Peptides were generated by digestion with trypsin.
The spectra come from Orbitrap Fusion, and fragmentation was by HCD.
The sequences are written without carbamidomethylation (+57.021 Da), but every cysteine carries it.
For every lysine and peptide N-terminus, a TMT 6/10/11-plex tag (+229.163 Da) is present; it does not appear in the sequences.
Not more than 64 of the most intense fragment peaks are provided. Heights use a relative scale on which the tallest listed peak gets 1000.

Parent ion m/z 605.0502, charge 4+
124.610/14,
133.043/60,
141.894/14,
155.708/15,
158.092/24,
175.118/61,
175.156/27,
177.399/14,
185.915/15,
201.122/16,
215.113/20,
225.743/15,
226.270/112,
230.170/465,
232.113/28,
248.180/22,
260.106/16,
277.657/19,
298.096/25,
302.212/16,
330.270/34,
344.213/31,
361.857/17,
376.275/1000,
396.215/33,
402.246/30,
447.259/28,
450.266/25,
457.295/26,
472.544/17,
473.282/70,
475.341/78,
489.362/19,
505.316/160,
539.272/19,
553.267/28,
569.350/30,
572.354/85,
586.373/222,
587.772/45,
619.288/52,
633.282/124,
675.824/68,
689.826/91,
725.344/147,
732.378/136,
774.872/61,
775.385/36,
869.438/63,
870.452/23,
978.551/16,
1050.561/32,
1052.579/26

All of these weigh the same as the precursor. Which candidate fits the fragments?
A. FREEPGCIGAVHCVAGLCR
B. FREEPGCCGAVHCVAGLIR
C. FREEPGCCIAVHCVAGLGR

Best fit: C

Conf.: 99%
Assignments: y1 175.118, y4 402.246, y5 473.282, y6 572.354, y7 732.378, y8 869.438, b4²⁺ 396.215, b7²⁺ 553.267, b8²⁺ 633.282, b9²⁺ 689.826, b10²⁺ 725.344, b11²⁺ 774.872, y1-NH3 158.092, y2-NH3 215.113, b5-H2O 870.452, immonium C(cam) 133.043, whole tag 230.170